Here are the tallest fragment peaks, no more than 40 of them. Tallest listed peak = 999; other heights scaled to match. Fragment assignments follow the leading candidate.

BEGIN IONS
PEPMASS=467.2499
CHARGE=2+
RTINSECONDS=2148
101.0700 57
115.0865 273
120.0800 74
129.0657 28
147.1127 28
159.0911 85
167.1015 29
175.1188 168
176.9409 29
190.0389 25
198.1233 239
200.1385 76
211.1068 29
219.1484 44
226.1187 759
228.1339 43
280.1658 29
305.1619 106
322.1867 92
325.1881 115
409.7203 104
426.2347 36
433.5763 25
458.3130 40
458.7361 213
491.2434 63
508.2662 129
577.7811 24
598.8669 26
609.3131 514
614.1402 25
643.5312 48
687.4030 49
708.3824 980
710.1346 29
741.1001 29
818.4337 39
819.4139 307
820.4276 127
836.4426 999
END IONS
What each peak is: y1 175.1188, y2 322.1867, y3 508.2662, y4 609.3131, y4++ 305.1619, y5 708.3824, y6 836.4426, b2 226.1187, b3 325.1881, b4 426.2347, y3-NH3 491.2434, y6-H2O 818.4337, y6-NH3 819.4139, y6-H2O++ 409.7203, a2 198.1233, p-NH3++ 458.7361, int(QV-CO) 200.1385, int(QV) 228.1339, imm(Q) 101.0700, imm(F) 120.0800, imm(W) 159.0911
Interpretation: PQVTWFR
Probability correct: 99%
Modified residues: none
Cleavages seen: 6 of 6
Neutral mass: 932.485 Da
Stretches of unproven order: none

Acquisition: The sample was prepared from Homo sapiens. Proteins were cut into peptides with trypsin. The spectra were recorded with HCD fragmentation.